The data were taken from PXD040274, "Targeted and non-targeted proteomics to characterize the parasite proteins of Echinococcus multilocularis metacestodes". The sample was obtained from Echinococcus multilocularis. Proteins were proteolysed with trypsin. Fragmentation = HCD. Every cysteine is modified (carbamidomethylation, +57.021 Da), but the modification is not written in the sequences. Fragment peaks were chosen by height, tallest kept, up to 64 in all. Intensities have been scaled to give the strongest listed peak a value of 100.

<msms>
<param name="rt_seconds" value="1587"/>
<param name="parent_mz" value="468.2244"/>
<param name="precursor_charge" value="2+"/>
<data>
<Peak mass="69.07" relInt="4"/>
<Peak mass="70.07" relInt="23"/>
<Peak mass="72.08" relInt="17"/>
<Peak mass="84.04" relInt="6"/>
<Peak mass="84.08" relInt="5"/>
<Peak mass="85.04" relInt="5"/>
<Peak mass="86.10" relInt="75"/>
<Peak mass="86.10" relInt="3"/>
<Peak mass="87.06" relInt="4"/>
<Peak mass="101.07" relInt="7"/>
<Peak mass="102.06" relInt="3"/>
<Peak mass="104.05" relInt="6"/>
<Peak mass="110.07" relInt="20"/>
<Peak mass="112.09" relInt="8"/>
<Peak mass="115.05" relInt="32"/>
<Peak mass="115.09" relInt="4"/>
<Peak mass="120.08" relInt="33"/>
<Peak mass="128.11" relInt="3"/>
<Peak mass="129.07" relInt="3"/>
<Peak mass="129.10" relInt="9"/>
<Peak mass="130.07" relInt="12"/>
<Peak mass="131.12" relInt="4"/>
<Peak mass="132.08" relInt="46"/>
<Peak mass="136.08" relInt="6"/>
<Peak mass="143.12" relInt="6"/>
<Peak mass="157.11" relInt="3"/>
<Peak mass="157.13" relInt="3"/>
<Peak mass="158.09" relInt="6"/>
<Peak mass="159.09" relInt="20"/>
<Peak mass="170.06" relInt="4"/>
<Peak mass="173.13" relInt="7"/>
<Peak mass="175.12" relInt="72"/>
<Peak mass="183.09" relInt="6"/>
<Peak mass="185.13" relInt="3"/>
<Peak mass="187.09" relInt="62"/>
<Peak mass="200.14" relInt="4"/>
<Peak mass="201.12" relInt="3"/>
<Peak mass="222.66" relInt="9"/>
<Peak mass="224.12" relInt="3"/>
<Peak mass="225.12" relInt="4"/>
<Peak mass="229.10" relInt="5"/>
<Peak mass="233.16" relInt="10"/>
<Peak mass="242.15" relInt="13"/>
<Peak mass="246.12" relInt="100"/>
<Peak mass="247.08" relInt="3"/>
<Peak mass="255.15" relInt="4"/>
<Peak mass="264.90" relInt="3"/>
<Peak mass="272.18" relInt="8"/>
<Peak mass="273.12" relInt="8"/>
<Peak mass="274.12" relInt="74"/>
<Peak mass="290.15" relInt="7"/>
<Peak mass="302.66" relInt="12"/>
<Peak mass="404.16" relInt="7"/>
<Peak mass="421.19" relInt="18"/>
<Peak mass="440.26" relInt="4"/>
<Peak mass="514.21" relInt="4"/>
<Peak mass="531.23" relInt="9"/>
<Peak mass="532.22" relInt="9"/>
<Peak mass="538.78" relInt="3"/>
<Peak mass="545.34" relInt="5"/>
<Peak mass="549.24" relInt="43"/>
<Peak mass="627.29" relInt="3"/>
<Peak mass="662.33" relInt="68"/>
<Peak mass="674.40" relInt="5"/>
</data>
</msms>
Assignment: SWIQMDR
Match probability: 0.99
Close rivals: none
Mods: none
Monoisotopic mass: 934.4331 Da
Mass error: +1.2 ppm
Share of listed intensity explained: 58%
Protein's organism: Echinococcus multilocularis
Neutral mass: 934.434 Da
Peak annotations:
- y1, 175.12
- y2, 290.15
- y3, 421.19
- y4, 549.24
- y5, 662.33
- b2, 274.12
- y1-18, 157.11
- y1-17, 158.09
- y2-17, 273.12
- y3-17, 404.16
- y4-18, 531.23
- y4-17, 532.22
- a2, 246.12
- IQ internal, 242.15
- MD internal, 247.08
- Imm-Q-17, 84.04
- Imm-L/I, 86.10
- Imm-Q, 101.07
- Imm-M, 104.05
- Imm-R-17, 112.09
- Imm-W, 159.09